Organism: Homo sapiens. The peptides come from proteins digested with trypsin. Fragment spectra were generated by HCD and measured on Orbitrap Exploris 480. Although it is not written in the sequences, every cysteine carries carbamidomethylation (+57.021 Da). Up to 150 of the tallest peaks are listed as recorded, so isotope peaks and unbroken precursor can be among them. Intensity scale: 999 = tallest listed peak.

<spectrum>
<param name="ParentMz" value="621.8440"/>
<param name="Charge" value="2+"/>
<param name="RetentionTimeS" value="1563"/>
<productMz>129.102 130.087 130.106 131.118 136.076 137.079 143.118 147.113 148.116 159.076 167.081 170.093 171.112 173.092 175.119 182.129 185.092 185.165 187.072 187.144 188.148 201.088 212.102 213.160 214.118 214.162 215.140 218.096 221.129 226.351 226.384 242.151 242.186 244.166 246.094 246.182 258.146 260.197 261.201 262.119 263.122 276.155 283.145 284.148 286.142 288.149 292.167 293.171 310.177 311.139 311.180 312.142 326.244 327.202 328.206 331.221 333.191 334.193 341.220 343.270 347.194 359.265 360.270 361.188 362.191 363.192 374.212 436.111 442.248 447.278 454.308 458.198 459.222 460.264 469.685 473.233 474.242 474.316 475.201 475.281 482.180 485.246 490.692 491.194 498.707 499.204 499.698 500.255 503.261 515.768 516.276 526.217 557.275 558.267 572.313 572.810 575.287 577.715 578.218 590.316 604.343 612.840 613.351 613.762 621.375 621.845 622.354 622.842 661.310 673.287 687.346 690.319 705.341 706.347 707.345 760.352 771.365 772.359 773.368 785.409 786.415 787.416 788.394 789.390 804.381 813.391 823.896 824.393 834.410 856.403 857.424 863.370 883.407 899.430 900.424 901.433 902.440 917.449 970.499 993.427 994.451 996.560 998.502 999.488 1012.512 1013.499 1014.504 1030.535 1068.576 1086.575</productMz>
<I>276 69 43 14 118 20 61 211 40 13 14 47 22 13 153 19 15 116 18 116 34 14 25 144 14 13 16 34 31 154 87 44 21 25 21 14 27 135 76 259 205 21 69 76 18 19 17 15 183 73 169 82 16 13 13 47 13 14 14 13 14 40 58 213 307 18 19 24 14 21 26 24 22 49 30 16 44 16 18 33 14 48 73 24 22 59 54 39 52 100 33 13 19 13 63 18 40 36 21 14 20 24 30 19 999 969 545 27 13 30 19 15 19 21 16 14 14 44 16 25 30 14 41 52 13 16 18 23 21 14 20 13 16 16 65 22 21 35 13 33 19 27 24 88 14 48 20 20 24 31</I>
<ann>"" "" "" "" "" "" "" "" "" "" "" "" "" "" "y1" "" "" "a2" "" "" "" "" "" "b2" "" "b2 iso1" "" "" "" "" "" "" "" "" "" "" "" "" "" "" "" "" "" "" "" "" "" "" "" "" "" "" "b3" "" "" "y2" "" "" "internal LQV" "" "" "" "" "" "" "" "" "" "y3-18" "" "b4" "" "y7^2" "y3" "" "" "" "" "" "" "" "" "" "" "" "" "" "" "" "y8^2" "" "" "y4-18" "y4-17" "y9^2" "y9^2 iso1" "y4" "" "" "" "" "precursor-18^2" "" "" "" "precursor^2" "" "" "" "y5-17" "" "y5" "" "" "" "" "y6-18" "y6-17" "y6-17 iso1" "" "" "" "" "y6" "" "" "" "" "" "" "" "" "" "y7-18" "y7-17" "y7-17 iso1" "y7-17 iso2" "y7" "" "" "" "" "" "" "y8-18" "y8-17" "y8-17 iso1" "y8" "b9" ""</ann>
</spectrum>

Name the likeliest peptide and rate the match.
VLLQVDDERR
Reliability: confident
Not ruled out: nothing close

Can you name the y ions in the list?
y1, y2, y3, y4, y5, y6, y7, y8 and y9.

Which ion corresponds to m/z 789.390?
The peak at m/z 789.390 is the ion y6, which here means the last 6 residues (VDDERR), charge 1+.

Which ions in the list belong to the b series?
b2, b3, b4 and b9.